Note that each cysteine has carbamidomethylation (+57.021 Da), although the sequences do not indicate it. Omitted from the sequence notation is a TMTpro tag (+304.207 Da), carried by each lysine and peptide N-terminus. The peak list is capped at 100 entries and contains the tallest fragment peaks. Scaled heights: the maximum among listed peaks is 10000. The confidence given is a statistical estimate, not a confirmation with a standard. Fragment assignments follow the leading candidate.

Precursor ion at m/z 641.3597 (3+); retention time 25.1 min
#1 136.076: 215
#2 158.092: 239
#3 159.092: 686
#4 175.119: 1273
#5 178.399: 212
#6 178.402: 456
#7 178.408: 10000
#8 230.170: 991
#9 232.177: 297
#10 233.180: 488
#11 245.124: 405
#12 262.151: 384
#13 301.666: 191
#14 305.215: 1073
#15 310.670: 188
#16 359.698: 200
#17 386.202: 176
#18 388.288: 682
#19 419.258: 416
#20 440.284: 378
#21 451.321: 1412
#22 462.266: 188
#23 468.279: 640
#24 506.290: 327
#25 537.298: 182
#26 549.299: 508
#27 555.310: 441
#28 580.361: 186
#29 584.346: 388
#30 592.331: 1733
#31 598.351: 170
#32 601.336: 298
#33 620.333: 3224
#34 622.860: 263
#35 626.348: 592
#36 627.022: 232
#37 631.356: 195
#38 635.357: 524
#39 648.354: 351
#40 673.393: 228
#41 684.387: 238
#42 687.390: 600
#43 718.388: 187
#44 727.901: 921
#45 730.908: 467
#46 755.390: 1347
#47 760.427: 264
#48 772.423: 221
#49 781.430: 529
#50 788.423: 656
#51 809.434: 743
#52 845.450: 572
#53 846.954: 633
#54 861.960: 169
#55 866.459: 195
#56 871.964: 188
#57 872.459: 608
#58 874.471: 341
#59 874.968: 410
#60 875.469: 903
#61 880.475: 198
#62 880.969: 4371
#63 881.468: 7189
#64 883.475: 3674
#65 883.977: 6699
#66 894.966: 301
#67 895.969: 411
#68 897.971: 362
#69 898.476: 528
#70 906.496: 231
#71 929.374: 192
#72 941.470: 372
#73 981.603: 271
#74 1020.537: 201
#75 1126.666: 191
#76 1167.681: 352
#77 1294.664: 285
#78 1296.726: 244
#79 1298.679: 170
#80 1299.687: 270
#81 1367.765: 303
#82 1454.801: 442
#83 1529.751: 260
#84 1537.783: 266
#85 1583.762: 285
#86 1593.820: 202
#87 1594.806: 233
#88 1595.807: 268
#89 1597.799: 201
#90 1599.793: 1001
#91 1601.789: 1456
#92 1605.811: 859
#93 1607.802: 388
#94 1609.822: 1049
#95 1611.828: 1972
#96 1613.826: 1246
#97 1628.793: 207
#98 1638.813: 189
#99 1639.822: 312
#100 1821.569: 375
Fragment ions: 136.076 [imm. Y], 158.092 [y1-NH3], 159.092 [imm. W], 175.119 [y1], 245.124 [y2-NH3], 262.151 [y2], 305.215 [whole tag], 440.284 [a1], 462.266 [y4], 468.279 [b1], 537.298 [b2-H2O], 549.299 [y5], 555.310 [b2], 584.346 [y7++], 598.351 [a3], 626.348 [b3], 635.357 [p-H2O+++], 684.387 [y9++], 687.390 [b6++], 727.901 [y10++], 730.908 [b7++], 755.390 [b4], 772.423 [b8-H2O++], 781.430 [b8++], 941.470 [b5], 981.603 [y6], 1167.681 [y7], 1296.726 [y8], 1367.765 [y9], 1454.801 [y10]
Top hit: YSAEWKSTVSR
Probability correct: 99%
Not ruled out: none
PTMs: only the fixed ones | Chemical formula: C74[13C]14H138N18[15N]4O25 | Calculated monoisotopic mass: 1921.0555 Da | Error: +0.9 ppm | Backbone bonds with an ion: 10 of 10 | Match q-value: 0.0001 | Protein match: Isoleucine--tRNA ligase, cytoplasmic (IARS1, P41252) | Residues: 127-137 | Organism: Homo sapiens | Measured neutral mass: 1921.057 Da | Order not fixed by the main ion series: none

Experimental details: The sample originates from Homo sapiens. Protease used: trypsin. These are HCD spectra acquired on Orbitrap Fusion Lumos.